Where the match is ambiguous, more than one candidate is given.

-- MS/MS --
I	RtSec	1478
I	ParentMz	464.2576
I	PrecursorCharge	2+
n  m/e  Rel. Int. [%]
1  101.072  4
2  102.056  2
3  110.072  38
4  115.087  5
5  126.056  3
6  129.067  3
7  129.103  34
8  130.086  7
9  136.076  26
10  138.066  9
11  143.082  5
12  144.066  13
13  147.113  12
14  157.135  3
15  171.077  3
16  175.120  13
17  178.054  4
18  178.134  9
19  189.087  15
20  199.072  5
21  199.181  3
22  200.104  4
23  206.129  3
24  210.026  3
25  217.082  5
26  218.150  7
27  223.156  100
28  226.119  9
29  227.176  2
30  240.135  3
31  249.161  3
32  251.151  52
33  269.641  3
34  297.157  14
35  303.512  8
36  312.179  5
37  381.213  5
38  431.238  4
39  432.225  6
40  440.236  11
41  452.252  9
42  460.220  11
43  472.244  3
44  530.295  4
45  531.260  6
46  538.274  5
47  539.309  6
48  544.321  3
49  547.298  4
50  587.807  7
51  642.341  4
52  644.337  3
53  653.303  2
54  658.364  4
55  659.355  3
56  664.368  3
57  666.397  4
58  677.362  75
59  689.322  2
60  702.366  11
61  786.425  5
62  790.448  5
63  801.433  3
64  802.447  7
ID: HIPQAYAK, 99%
Modifications: none
Monoisotopic mass: 926.4974 Da
Cleavages seen: 6 of 7
Order not shown by the fragments: P3-Q4
Annotated peaks: y1 147.113; y2 218.150; y3 381.213; y4 452.252; y6 677.362; y7 790.448; b2 251.151; b5 547.298; y1-H2O 129.103; y1-NH3 130.086; a2 223.156; int QA 200.104; int PQ 226.119; int PQA 297.157; int PQAY 460.220; int PQAYA 531.260; Q immonium 101.072; H immonium 110.072; Y immonium 136.076

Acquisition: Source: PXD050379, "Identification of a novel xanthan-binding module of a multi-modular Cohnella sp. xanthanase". Taxon: Cohnella sp. Protease used: trypsin. Instrument and fragmentation method: Q Exactive HF, HCD.